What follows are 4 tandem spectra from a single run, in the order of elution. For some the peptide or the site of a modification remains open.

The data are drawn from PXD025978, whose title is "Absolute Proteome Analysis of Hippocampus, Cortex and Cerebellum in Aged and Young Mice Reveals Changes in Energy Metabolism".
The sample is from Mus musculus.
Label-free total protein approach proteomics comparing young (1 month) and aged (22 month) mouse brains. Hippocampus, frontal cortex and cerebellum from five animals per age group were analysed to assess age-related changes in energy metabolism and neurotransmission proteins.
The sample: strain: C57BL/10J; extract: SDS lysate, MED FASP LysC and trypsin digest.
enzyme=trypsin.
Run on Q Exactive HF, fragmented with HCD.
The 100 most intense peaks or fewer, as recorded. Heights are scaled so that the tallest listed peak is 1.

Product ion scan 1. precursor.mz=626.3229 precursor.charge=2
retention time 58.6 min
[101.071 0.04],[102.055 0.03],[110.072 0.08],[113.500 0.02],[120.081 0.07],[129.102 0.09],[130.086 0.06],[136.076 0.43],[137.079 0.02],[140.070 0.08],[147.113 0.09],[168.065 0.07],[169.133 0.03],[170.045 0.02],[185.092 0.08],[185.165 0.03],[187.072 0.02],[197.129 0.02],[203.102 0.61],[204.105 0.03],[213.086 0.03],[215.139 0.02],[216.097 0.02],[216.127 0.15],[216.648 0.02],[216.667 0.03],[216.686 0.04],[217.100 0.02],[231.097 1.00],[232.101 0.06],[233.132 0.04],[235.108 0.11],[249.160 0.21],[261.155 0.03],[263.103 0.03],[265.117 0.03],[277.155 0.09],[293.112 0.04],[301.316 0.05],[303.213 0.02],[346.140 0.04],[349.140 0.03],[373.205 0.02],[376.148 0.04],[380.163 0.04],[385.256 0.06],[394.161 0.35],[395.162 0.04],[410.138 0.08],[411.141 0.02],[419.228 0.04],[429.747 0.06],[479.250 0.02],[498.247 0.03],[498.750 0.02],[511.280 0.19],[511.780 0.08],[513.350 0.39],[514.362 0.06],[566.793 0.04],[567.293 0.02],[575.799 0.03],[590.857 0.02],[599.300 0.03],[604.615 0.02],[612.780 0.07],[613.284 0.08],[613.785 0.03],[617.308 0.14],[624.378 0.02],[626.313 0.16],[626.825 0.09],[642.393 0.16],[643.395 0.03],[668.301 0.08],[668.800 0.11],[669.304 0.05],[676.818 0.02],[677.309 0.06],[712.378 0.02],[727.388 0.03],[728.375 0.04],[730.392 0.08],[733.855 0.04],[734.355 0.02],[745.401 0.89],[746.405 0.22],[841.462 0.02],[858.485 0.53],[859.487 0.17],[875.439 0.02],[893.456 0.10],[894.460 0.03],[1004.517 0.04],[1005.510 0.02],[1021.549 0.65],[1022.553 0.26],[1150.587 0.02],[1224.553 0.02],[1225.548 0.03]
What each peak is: 102.055 imm. E; 129.102 y1-H2O; 130.086 y1-NH3; 136.076 imm. Y; 137.079 imm. Y 13C; 147.113 y1; 203.102 a2; 204.105 a2 13C; 213.086 b2-H2O; 217.100 internal LC; 231.097 b2; 232.101 b2 13C; 249.160 internal YL-CO; 265.117 internal EY-CO; 277.155 internal YL; 293.112 internal EY; 303.213 y2; 346.140 internal LCE; 373.205 y6^2; 376.148 b3-H2O; 380.163 internal YLC; 394.161 b3; 395.162 b3 13C; 429.747 y7^2; 511.280 y8^2; 511.780 y8^2 13C; 513.350 y4; 566.793 y9-H2O^2; 567.293 y9-H2O^2 13C; 575.799 y9^2; 624.378 y5-H2O; 642.393 y5; 643.395 y5 13C; 727.388 y6-H2O; 728.375 y6-NH3; 745.401 y6; 746.405 y6 13C; 841.462 y7-NH3; 858.485 y7; 859.487 y7 13C; 1004.517 y8-NH3; 1021.549 y8; 1022.553 y8 13C; 1150.587 y9
Top candidate: TEYLCEPLRK
Est. probability: 0.99
Error: -1.3 ppm
Cleavages seen: 8 of 9
Observed mass: 1250.631 Da

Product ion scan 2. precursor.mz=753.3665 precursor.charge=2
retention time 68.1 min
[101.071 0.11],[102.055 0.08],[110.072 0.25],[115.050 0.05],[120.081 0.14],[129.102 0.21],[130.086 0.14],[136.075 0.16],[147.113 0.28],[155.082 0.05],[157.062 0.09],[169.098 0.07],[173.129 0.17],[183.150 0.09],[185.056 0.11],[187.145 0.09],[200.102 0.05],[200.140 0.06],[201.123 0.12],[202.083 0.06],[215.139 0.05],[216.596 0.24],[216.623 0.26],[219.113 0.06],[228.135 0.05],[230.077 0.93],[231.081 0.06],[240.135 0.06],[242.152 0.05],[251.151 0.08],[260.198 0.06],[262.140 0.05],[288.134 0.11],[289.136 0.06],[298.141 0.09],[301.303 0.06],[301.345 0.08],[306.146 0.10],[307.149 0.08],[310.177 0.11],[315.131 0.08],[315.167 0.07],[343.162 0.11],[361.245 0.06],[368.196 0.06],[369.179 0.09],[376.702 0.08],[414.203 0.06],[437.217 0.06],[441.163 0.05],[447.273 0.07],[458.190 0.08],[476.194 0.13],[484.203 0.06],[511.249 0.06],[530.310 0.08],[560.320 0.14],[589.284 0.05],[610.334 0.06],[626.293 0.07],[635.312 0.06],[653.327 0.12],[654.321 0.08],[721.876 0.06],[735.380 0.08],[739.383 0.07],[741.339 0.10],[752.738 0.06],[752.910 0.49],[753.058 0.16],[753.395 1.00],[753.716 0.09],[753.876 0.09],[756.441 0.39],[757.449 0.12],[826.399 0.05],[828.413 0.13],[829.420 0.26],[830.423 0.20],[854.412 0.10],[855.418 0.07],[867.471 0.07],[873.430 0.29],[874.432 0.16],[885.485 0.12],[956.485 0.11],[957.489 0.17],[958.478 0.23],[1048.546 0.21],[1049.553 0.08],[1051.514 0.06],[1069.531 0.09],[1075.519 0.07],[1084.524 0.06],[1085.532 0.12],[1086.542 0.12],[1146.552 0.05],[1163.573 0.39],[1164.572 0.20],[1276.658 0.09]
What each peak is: 102.055 imm. E; 110.072 imm. H; 129.102 y1-H2O; 130.086 y1-NH3; 136.075 imm. Y; 147.113 y1; 202.083 a2; 230.077 b2; 231.081 b2 13C; 310.177 y2; 315.167 a3; 343.162 b3; 441.163 b4-NH3; 447.273 internal PVHL; 458.190 b4; 560.320 y4; 610.334 internal PVHLY; 756.441 y6; 757.449 y6 13C; 867.471 y7-H2O; 885.485 y7; 1048.546 y8; 1049.553 y8 13C; 1146.552 y9-NH3; 1163.573 y9; 1164.572 y9 13C; 1276.658 y10
Top candidate: NN[Deamidated]IDYEPVHLYK
Est. probability: 0.70
Close rivals: N[Deamidated]NIDYEPVHLYK - 0.30
Observed mass: 1504.718 Da

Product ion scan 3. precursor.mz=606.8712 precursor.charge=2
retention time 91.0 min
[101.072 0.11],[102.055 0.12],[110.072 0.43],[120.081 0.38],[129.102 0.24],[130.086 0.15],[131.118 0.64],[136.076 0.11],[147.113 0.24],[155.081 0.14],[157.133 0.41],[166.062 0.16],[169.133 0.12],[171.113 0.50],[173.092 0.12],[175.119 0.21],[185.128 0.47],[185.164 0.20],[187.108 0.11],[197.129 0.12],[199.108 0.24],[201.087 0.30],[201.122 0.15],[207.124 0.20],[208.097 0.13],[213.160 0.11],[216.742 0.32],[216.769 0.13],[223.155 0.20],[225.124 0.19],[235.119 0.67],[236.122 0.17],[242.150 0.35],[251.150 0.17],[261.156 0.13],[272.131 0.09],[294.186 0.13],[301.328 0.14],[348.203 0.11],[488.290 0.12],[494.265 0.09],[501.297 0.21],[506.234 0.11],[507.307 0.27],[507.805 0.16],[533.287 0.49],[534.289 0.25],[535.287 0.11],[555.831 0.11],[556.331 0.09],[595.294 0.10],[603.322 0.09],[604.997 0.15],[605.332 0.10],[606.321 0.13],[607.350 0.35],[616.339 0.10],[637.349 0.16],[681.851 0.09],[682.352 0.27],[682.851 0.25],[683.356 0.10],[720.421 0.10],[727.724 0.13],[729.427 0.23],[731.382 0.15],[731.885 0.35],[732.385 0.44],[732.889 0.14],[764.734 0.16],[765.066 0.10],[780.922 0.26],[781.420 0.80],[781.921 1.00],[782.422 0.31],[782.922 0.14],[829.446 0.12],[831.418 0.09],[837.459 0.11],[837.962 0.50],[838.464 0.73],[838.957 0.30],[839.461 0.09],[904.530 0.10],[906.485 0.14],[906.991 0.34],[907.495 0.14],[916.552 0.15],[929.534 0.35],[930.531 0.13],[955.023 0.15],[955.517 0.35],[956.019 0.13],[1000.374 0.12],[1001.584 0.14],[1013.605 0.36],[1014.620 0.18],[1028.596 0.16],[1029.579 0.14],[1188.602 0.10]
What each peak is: 101.072 imm. Q; 129.102 y1-H2O; 130.086 y1-NH3; 147.113 y1; 157.133 a2; 185.128 b2; 261.156 y2; 488.290 y4; 616.339 y5; 729.427 y6; 929.534 y8; 930.531 y8 13C; 1028.596 y9
Top candidate: ALVSLLQNLNK
Est. probability: 0.90
Error: +3.4 ppm
Cleavages seen: 7 of 10
Taxon: Mus musculus
Observed mass: 1211.728 Da

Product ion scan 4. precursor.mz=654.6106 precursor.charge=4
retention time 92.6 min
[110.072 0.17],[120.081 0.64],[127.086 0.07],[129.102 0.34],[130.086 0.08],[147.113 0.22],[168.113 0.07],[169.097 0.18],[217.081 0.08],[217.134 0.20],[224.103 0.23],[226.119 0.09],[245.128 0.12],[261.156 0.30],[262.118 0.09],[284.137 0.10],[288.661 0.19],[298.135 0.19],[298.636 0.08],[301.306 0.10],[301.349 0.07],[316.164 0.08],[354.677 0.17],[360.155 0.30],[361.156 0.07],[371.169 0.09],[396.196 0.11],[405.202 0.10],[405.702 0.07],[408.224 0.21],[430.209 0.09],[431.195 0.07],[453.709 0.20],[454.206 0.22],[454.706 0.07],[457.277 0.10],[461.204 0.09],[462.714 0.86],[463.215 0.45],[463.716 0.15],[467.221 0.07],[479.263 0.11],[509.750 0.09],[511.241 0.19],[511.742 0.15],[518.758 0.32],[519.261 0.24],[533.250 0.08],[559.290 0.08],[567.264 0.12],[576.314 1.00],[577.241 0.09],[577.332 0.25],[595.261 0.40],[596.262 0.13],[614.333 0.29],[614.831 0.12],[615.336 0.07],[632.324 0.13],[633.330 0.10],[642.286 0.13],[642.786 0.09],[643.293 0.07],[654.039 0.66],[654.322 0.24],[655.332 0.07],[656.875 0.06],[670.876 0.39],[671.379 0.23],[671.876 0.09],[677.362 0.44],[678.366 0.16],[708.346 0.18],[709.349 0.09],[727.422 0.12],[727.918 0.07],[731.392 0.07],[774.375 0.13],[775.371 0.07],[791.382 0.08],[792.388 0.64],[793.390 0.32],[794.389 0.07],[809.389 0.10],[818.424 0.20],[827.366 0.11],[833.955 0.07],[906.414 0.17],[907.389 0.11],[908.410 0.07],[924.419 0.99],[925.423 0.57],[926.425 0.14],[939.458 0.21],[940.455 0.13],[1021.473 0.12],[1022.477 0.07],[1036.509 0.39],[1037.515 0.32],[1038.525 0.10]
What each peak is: 110.072 imm. H; 129.102 y1-H2O; 130.086 y1-NH3; 147.113 y1; 533.250 y4; 614.333 b12^2; 614.831 b12^2 13C; 615.336 b12^2 13C2; 632.324 b6; 633.330 b6 13C; 670.876 b13^2; 671.379 b13^2 13C; 671.876 b13^2 13C2; 727.422 b14^2; 727.918 b14^2 13C; 731.392 y6; 818.424 y7; 833.955 b17-H2O^2
Top candidate: AVD[Dehydrated]HINSRIAPALISSGISVVEQEK
Est. probability: 0.25
Close rivals: AVDHINS[Dehydrated]RIAPALISSGISVVEQEK - 0.10
Observed mass: 2614.413 Da